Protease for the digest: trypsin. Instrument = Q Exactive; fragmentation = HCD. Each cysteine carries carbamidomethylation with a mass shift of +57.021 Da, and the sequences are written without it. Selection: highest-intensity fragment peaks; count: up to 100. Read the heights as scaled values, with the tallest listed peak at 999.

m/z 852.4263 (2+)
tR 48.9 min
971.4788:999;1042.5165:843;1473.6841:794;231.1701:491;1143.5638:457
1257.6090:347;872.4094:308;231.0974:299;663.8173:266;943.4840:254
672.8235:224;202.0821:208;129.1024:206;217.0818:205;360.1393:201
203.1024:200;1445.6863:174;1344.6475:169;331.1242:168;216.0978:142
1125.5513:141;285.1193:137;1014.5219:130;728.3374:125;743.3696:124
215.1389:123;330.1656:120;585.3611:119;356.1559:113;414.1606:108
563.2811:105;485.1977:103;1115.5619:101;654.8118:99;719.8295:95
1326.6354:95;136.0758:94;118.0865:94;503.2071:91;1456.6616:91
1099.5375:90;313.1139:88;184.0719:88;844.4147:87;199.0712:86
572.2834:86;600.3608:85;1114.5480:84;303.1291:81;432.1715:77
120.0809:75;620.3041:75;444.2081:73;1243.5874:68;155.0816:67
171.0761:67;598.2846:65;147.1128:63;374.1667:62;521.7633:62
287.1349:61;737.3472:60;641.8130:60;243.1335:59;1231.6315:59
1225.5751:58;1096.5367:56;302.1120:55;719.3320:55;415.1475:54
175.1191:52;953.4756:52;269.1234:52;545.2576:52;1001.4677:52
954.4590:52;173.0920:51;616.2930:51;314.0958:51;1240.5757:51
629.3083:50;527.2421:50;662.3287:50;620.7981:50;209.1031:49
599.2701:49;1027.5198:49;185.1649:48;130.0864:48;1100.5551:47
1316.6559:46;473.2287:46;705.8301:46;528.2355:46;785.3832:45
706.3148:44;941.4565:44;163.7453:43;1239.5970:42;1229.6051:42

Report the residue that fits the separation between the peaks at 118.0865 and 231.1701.
That is a gap of 113.0836, so it matches leucine or isoleucine (L/I) (residue mass 113.0841).

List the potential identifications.
TEELNREVATNSELV (firm)

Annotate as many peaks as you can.
| m/z | ion |
|---|---|
| 118.09 | y1 |
| 231.17 | y2 |
| 662.33 | y6 |
| 1231.63 | y11 |
| 231.10 | b2 |
| 360.14 | b3 |
| 473.23 | b4 |
| 743.37 | b6 |
| 872.41 | b7 |
| 971.48 | b8 |
| 1042.52 | b9 |
| 521.76 | b9^2 |
| 1143.56 | b10 |
| 572.28 | b10^2 |
| 1257.61 | b11 |
| 629.31 | b11^2 |
| 1344.65 | b12 |
| 672.82 | b12^2 |
| 1473.68 | b13 |
| 737.35 | b13^2 |
| 943.48 | y9-H2O |
| 1100.56 | y10-NH3 |
| 953.48 | b8-H2O |
| 954.46 | b8-NH3 |
| 1125.55 | b10-H2O |
| 563.28 | b10-H2O^2 |
| 1239.60 | b11-H2O |
| 1240.58 | b11-NH3 |
| 620.30 | b11-H2O^2 |
| 620.80 | b11-NH3^2 |
| 1326.64 | b12-H2O |
| 663.82 | b12-H2O^2 |
| 1456.66 | b13-NH3 |
| 728.34 | b13-H2O^2 |
| 785.38 | b14-NH3^2 |
| 203.10 | a2 |
| 844.41 | a7 |
| 1014.52 | a9 |
| 1229.61 | a11 |
| 1445.69 | a13 |
| 155.08 | AT-H2O internal |
| 173.09 | AT internal |
| 184.07 | NS-H2O internal |
| 199.07 | SE-H2O internal |
| 202.08 | NS internal |
| 215.14 | EL-CO internal |
| 216.10 | TN internal |
| 217.08 | SE internal |
| 243.13 | EL internal |
| 269.12 | ATN-H2O internal |
| 285.12 | TNS-H2O internal |
| 287.13 | ATN internal |
| 303.13 | TNS internal |
| 313.11 | NSE-H2O internal |
| 330.17 | SEL internal |
| 331.12 | NSE internal |
| 374.17 | ATNS internal |
| 432.17 | TNSE internal |
| 444.21 | NSEL internal |

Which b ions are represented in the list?
b2, b3, b4, b6, b7, b8, b9, b10, b11, b12 and b13.

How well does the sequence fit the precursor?
Since the calculated m/z is 852.4260, the error works out to +0.4 ppm.